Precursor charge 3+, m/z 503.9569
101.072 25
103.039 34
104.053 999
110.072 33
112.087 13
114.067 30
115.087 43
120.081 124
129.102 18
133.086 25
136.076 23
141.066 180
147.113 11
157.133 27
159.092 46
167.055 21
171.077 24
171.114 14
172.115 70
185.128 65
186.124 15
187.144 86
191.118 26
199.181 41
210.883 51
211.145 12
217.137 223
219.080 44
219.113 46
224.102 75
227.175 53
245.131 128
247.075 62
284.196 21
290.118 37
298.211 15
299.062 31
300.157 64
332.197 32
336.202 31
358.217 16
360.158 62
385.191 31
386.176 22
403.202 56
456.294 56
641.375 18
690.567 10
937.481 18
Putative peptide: IAVIGLGNMGQPIAR (confidence 90%)
PTMs: none | Protein match: Uncharacterized oxidoreductase YfjR (yfjR, O34969) | Residues: 3-17 | Taxon: Bacillus subtilis | Neutral mass: 1508.849 Da | Residues whose order the peaks leave open: I1-A2, I4-M9, G10-Q11, P12-R15
Annotated peaks:
y(4) 456.29
y(6) +GQ 641.38
b(2) +IA 185.13
b(3) +V 284.20
a(2) 157.13
Q immonium 101.07
M immonium 104.05
R-NH3 immonium 112.09

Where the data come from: Biological source: Bacillus subtilis subsp. subtilis str. 168. Conditions of this sample: strain: 168. Digestion: trypsin. What were the spectra measured on? Q Exactive.